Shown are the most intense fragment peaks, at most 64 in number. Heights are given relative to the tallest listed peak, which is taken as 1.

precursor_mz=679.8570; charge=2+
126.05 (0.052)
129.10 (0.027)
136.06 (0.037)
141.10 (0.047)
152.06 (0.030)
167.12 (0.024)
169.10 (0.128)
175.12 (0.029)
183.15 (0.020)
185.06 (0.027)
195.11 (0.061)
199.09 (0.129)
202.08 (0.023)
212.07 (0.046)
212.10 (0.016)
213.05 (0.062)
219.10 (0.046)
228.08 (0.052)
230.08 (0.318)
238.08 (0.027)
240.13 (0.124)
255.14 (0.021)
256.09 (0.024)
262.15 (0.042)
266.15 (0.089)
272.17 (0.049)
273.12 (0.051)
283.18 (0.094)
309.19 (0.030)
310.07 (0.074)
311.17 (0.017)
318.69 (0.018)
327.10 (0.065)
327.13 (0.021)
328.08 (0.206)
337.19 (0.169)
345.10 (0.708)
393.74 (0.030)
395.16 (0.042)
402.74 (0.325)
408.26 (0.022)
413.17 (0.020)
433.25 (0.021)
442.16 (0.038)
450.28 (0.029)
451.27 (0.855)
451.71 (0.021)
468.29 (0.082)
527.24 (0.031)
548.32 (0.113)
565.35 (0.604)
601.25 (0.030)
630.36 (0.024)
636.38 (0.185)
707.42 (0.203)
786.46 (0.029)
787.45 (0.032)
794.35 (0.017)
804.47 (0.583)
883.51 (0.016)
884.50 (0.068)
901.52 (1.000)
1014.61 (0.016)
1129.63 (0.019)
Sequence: DNDLPPAAPPVRP, probability 99%
PTMs: none | Elemental formula: C60H95N17O19 | Precursor error: +0.3 ppm | Share of listed intensity explained: 84% | Bond coverage: 9 of 12 | Precursor neutral mass: 1357.699 Da | Peptide ends: one end was not made by the enzyme | Order not shown by the fragments: D1-N2, P10-V11, R12-P13
Fragment assignments: 141.10 is internal PA-CO | 167.12 is internal PP-CO | 169.10 is internal PA | 195.11 is internal PP | 202.08 is a(2) | 212.07 is b(2)-H2O | 213.05 is b(2)-NH3 | 230.08 is b(2) | 240.13 is internal PAA | 255.14 is y(2)-NH3 | 266.15 is internal PPA | 272.17 is y(2) | 318.69 is y(6)++ | 327.10 is b(3)-H2O | 328.08 is b(3)-NH3 | 337.19 is internal PPAA | 345.10 is b(3) | 402.74 is y(8)++ | 450.28 is y(4)-H2O | 451.27 is y(9)++ | 468.29 is y(4) | 548.32 is y(5)-NH3 | 565.35 is y(5) | 636.38 is y(6) | 707.42 is y(7) | 787.45 is y(8)-NH3 | 804.47 is y(8) | 884.50 is y(9)-NH3 | 901.52 is y(9) | 1014.61 is y(10) | 1129.63 is y(11)

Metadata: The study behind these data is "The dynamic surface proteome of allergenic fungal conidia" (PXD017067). Sample conditions: strain: CEA10; material: resting conidia. Proteins were digested with trypsin. MS/MS acquired on Q Exactive.